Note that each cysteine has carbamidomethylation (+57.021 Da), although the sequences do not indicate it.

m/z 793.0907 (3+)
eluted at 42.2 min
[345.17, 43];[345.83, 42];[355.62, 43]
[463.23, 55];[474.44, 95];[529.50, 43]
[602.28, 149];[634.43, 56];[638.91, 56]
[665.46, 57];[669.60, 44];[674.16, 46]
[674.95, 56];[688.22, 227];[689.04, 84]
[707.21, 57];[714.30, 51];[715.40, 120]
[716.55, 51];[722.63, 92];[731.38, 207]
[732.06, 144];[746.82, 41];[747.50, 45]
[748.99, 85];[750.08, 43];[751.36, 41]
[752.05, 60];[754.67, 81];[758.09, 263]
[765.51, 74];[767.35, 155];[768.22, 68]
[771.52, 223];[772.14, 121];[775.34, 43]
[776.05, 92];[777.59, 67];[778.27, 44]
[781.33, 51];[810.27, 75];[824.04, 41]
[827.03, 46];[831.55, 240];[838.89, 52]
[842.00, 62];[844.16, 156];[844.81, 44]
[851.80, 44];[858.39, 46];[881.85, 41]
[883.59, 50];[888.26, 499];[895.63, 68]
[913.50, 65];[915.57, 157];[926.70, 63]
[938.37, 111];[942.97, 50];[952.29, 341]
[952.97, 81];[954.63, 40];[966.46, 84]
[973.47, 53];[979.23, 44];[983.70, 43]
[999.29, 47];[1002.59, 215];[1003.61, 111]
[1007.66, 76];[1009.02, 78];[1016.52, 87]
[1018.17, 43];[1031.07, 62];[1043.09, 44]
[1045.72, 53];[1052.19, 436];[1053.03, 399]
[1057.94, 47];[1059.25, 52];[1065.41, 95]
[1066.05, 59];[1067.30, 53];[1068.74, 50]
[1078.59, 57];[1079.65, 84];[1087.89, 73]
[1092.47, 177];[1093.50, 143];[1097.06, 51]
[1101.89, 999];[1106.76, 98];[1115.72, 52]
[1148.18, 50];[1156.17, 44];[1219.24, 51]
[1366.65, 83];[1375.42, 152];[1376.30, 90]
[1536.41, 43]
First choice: IALPKEYFQEGVSAEIQEAVR
Reliability: 99%
Mods: none; Molecular formula: C107H169N27O34; Share of listed intensity explained: 38%; Backbone bonds with an ion: 11 of 20; From protein: Glutamyl-tRNA(Gln) amidotransferase subunit A (gatA, A0A2T5IMB0); Organism: Trichococcus patagoniensis; Observed mass: 2376.250 Da; Order not fixed by the main ion series: I1-A2, L3-G11
Peaks accounted for: 1101.89 b20 2+, 888.26 b16 2+, 1052.19 b19 2+, 952.29 b17 2+, 688.22 b12 2+ or y18-H2O 3+, 1002.59 y9, 915.57 y8, 767.35 b14 2+, 602.28 y5, 732.06 b13 2+ or y19 3+, 715.40 y6, 1003.61 y9 iso1, 474.44 y4, 634.43 b6-H2O, 638.91 b11 2+, 1097.06 y19 2+, 716.55 y6 iso1, 345.17 y3

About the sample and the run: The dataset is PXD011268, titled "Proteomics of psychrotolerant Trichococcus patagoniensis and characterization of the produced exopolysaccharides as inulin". The sample was prepared from Trichococcus patagoniensis. Cells lysed by French press; 40 µg protein run briefly on SDS gel, Coomassie stained, reduced and carbamidomethylated, cut into 4 slices, in-gel trypsin digestion; nanoLC–LTQ-Orbitrap XL MS/MS. Sample conditions: strain: DSM 18806T; material: cells; treatment: growth at 30 °C; extract: French press lysate, in-gel tryptic digest; fraction: gel slice b. The digest was prepared with trypsin. The spectra were recorded with CID fragmentation. Fragment tolerance: 0.5 m/z.